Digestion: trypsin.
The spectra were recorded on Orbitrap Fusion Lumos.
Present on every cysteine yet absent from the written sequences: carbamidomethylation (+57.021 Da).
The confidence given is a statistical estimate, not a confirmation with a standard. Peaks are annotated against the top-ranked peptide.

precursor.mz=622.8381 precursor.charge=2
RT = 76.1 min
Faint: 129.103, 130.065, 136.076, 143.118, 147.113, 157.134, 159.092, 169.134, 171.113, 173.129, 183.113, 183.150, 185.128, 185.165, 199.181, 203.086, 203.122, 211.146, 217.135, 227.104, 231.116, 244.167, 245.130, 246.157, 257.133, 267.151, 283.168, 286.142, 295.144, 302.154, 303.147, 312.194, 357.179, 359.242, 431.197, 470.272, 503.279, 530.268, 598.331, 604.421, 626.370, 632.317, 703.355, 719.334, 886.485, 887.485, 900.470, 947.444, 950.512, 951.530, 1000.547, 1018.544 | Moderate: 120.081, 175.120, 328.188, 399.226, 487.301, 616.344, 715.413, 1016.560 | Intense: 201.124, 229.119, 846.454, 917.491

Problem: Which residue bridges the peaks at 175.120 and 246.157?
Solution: Gap 71.037: alanine (A), residue mass 71.037.

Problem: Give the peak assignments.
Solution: {"y1": 175.120, "y2": 246.157, "y3": 359.242, "y4": 487.301, "y5": 616.344, "y6": 715.413, "y7": 846.454, "y8": 917.491, "y9": 1016.560, "b2": 229.119, "b3": 328.188, "b4": 399.226, "b5": 530.268, "y4-NH3": 470.272, "y5-H2O": 598.331, "y8-NH3": 900.470, "a2": 201.124, "VA-CO internal": 143.118, "LA-CO internal": 157.134, "VA internal": 171.113, "LA internal": 185.128, "AM internal": 203.086, "MV-CO internal": 203.122, "MV internal": 231.116, "VAM internal": 302.154, "VEQ internal": 357.179, "AMVE internal": 431.197}

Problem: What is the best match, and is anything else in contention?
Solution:
* DLVAMVEQLAR, 0.99

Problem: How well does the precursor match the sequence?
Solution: The computed m/z is 622.8370; the error is therefore +1.8 ppm.

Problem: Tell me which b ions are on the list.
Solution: b2, b3, b4 and b5.

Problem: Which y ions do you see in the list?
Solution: y1, y2, y3, y4, y5, y6, y7, y8 and y9.

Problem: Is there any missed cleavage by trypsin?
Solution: No, none.